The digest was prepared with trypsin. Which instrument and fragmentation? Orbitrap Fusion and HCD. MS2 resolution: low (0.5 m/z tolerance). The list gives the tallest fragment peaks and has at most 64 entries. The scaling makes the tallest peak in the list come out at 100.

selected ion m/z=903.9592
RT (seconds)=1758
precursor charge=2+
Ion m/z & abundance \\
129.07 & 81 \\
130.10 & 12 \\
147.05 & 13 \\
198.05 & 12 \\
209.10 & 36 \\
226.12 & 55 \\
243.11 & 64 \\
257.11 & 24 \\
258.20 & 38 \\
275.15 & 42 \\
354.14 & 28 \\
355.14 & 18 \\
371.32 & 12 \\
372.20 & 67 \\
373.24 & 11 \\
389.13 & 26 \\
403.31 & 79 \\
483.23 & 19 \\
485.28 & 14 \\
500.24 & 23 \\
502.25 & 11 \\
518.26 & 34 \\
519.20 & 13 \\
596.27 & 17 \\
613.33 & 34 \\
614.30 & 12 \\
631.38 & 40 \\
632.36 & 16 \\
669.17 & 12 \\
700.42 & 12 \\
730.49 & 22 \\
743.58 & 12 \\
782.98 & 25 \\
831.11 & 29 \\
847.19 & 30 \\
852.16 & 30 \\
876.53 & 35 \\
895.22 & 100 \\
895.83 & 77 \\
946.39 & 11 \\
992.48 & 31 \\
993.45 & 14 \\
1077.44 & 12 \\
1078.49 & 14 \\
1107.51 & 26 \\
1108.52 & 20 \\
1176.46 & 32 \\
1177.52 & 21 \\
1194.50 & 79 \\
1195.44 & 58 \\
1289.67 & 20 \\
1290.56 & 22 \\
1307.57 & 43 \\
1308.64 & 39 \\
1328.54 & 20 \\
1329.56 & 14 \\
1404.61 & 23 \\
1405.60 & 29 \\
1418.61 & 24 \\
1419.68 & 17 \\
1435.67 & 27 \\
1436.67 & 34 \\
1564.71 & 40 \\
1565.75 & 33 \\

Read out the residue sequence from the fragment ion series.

At charge 2+, a precursor m/z of 903.9592 gives a neutral mass of 1805.904 Da.

y ladder (C-terminus first), start = water + proton (19.018):
y1 147.05: +128.03 = K/Q
y2 275.15: +128.10 = K/Q
y3 403.31: +128.16 = K/Q
y4 518.26: +114.95 = D
y5 631.38: +113.12 = L/I
y6 730.49: +99.11 = V
y8 992.48: +261.99 = a gap that could be D + F, or D + M(+15.99), or M + M, or V + Y
y9 1107.51: +115.03 = D
y10 1194.50: +86.99 = S
y11 1307.57: +113.07 = L/I
y12 1435.67: +128.10 = K/Q
y13 1564.71: +129.04 = E
The last y ion falls 242.20 short of MH+, which corresponds to a gap that could be E + L/I, or K/Q + N

b ions in order from the N-terminus, measured from a proton (1.007):
b2 243.11: +242.10 = a gap that could be E + L/I, or K/Q + N
b3 372.20: +129.09 = E
b4 500.24: +128.04 = K/Q
b5 613.33: +113.09 = L/I
b6 700.42: +87.09 = S
b8 946.39: +245.97 = a gap that could be D + M, or F + V, or M(+15.99) + V
b9 1077.44: +131.05 = M
b10 1176.46: +99.02 = V
b12 1404.61: +228.15 = a gap that could be D + L/I, or E + V, or M + P, or N + N
Delta (MH+ - H2O - last b): 384.29 = a stretch that the mass alone does not identify

Across the two ladders, b 946.39 to the complement of y 992.48: 130.95 = M

Sequence with mass gaps: [242.10 Da]E(K/Q)LSDMMVLD(K/Q)(K/Q)(K/Q). Leu and Ile weigh the same, so both are written L.

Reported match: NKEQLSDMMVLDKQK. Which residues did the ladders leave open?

242.10: NK, 242.138 by calculation
Its calculated mass is 1805.902 Da, and the precursor gives 1805.904.

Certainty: near certain, 99%
Explained peaks: 895.22 = p-H2O^2, 129.07 = y_1-H2O, 1194.50 = y_10, 403.31 = y_3, 372.20 = b_3, 243.11 = b_2, 1195.44 = y_10 M+1, 226.12 = b_2-NH3, 1307.57 = y_11, 275.15 = y_2, 1564.71 = y_13, 631.38 = y_5, 1308.64 = y_11 M+1, 613.33 = b_5, 518.26 = y_4, 1565.75 = y_13 M+1, 1176.46 = b_10, 992.48 = y_8, 847.19 = y_14^2, 831.11 = b_14^2, 354.14 = b_3-H2O, 1435.67 = y_12, 1107.51 = y_9, 782.98 = y_13^2, 1418.61 = y_12-NH3, 257.11 = y_2-H2O, 1404.61 = b_12, 500.24 = b_4, 730.49 = y_6, 1290.56 = y_11-NH3, 1289.67 = b_11 or y_11-H2O, 1108.52 = y_9 M+1, 483.23 = b_4-NH3, 596.27 = b_5-NH3, 1419.68 = y_12-NH3 M+1, 632.36 = y_5 M+1, 993.45 = y_8 M+1, 519.20 = y_4 M+1, 147.05 = y_1, 1077.44 = b_9, 700.42 = b_6, 373.24 = b_3 M+1, 946.39 = b_8